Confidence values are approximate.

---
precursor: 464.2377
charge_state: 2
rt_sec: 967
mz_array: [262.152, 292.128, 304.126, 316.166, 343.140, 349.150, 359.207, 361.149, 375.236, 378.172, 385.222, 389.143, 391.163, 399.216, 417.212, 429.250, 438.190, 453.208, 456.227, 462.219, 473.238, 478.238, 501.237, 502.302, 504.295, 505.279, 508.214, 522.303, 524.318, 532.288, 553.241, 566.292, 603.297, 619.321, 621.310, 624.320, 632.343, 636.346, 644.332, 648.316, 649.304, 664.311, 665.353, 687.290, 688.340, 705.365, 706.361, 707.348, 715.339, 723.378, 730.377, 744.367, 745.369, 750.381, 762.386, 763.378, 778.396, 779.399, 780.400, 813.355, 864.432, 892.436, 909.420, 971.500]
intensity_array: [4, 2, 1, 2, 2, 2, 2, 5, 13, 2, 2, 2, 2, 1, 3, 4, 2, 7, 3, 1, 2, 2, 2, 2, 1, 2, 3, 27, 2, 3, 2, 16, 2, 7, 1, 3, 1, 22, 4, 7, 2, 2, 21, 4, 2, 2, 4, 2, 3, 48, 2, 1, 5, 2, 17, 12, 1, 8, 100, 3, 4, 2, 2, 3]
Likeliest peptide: FGSNFLSR
Confidence in the match: 99%
Elemental formula: C42H62N12O12
Monoisotopic mass: 926.4610 Da
Error: -0.2 ppm
Cleavages seen: 6 of 7
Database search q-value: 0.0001
Measured neutral mass: 926.461 Da
Residues the ladder does not order: S7-R8
Ion assignments: y2 at 262.152; b3 at 292.128; internal SNF at 349.150; y3 at 375.236; b4-NH3 at 389.143; y4-H2O at 504.295; y4-NH3 at 505.279; y4 at 522.303; b5 at 553.241; y5-NH3 at 619.321; y5 at 636.346; b6-H2O at 648.316; b6-NH3 at 649.304; y6-H2O at 705.365; y6 at 723.378; y7-H2O at 762.386; y7-NH3 at 763.378; y7 at 780.400

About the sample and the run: The sample material stems from Mus musculus. Conditions of this sample: extract: BONCAT-labelled protein enrichment (DBCO beads). Proteins were cut into peptides with trypsin. Acquired on timsTOF Pro.